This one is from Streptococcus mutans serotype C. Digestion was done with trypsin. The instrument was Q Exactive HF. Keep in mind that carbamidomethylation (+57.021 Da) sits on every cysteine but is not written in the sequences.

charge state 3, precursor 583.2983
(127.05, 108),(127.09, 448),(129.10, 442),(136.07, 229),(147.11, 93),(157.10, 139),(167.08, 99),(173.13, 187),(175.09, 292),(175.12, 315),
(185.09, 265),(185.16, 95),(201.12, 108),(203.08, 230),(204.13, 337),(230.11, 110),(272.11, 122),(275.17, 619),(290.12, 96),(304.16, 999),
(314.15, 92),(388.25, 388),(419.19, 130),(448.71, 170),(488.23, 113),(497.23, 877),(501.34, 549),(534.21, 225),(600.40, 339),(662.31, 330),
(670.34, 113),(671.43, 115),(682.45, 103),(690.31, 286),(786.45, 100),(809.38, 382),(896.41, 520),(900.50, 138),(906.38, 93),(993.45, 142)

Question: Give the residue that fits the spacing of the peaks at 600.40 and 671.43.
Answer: Spacing 71.03 -> alanine (A), residue mass 71.04.

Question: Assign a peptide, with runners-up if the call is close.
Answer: AMSLTQSENDAVIIAGK [90%]

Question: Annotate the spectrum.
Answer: 275.17 [y3], 501.34 [y5], 129.10 [y1-H2O], 388.25 [y4], 600.40 [y6], 204.13 [y2], 175.09 [a2], 203.08 [b2], 900.50 [y9], 272.11 [b3-H2O], 671.43 [y7], 290.12 [b3], 147.11 [y1]

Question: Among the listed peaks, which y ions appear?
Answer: y1, y2, y3, y4, y5, y6, y7 and y9.

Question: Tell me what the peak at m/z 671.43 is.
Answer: m/z 671.43 corresponds to y7, i.e. the last 7 residues (AVIIAGK), charge 1+.

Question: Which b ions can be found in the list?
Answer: b2 and b3.

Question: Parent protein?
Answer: UDP-N-acetylmuramoyl-L-alanyl-D-glutamate--L-lysine ligase (murE, Q8DST2), residues 441 to 457.